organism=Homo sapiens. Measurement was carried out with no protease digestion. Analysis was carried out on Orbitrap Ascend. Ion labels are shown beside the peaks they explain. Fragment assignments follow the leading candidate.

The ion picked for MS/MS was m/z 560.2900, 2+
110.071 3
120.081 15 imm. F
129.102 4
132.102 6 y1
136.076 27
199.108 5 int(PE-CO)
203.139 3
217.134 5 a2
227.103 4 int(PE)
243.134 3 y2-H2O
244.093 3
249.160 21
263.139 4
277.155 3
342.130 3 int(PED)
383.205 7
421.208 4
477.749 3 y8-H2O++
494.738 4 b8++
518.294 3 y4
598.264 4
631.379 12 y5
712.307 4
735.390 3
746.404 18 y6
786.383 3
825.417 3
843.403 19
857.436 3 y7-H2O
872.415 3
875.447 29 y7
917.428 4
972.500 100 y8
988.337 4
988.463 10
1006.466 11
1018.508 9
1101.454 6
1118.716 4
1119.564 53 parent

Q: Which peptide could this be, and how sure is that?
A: FPEDLRTEL
Reliability: 99%

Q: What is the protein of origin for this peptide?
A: Synaptojanin-2 (SYNJ2, O15056), residues 907 to 915.